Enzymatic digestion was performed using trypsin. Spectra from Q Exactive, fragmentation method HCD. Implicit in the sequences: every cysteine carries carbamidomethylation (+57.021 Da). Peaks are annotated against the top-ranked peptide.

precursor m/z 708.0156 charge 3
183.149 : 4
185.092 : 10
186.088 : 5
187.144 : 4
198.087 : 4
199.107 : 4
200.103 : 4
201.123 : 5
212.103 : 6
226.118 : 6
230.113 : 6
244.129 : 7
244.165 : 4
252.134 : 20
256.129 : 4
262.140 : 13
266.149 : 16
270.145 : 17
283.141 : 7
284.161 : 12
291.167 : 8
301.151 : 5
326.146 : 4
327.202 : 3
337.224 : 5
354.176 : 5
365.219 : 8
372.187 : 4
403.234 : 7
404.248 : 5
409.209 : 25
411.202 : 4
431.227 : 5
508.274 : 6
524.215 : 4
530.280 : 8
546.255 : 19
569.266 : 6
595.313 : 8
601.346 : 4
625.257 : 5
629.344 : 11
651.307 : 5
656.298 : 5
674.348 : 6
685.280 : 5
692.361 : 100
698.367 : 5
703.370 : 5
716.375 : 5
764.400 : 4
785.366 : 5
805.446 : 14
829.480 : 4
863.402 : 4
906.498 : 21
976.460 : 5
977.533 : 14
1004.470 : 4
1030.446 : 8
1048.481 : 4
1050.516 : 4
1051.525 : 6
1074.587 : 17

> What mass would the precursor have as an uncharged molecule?
Computed: 2121.025 Da. Method: (m/z − 1.00728) × 3.

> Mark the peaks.
- y2 +DK, 262.140
- y3 +F, 409.209
- y4 +V, 508.274
- y5 +S, 595.313
- y6 +P, 692.361
- y7 +L, 805.446
- y8 +T, 906.498
- y9 +A, 977.533
- y10 +P, 1074.587
- b3 +AAT, 244.129
- b4 +G, 301.151
- b5 +A, 372.187
- y6-H2O, 674.348
- b3-H2O, 226.118
- b4-H2O, 283.141
- b5-H2O, 354.176
- b6-H2O, 411.202
- b8-H2O, 569.266
- b9-H2O, 656.298
- b13-H2O, 1030.446
- internal SP, 185.092
- internal GAG, 186.088
- internal ATG-H2O, 212.103
- internal ATG, 230.113
- internal PAT-H2O, 252.134
- internal SPA, 256.129
- internal PSV-H2O, 266.149
- internal PAT, 270.145
- internal PSV, 284.161
- internal PSVF, 431.227
- internal PSVFD, 546.255

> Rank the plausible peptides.
1. AATGAGGTSETGSPATLPSVFDK [0.99]
Probably mixed in: MREIVSCQAGQCGNQIGSK, 3+, precursor 708.33. Ions: y3 291.167, y4 404.248, b5 629.344, y7 703.370, b6 716.375, y8 863.402, b8 1004.470, y10 1048.481